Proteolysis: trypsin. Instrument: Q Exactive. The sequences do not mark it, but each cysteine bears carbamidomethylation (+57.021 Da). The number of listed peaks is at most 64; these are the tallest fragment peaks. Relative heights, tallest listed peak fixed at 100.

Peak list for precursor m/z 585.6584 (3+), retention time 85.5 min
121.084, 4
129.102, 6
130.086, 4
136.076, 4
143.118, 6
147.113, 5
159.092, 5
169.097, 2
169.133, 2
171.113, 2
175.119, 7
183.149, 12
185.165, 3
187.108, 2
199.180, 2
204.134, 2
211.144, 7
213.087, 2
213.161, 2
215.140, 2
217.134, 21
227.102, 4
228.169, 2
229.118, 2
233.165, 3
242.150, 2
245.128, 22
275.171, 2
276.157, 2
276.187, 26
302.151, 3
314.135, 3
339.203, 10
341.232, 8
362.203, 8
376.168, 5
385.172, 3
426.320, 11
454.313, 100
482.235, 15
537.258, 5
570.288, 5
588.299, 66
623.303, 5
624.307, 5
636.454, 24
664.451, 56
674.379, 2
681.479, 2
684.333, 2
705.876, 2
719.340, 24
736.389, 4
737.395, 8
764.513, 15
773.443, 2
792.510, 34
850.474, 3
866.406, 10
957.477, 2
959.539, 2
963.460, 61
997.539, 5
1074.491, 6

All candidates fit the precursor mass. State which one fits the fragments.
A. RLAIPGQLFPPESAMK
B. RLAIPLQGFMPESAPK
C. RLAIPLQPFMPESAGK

C, RLAIPLQPFMPESAGK. How many b and y ions match? 4 for A, 8 for B and 14 for C.

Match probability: 0.99
Peak annotations: 129.10 (y1-H2O), 130.09 (y1-NH3), 147.11 (y1), 183.15 (IP-CO internal), 187.11 (y2-NH3), 204.13 (y2), 211.14 (IP internal), 217.13 (PF-CO internal), 227.10 (PE internal), 242.15 (LQ internal), 245.13 (PF internal), 275.17 (y3), 276.19 (b5++), 314.14 (PES internal), 339.20 (PLQ internal), 341.23 (b3), 362.20 (y4), 376.17 (PFM internal), 385.17 (PESA internal), 426.32 (a4), 454.31 (b4), 482.24 (y9++), 537.26 (y10-H2O++), 570.29 (y6-H2O), 588.30 (y6), 636.45 (a6), 664.45 (b6), 719.34 (y7), 764.51 (a7), 792.51 (b7), 866.41 (y8), 963.46 (y9), 1074.49 (y10-NH3)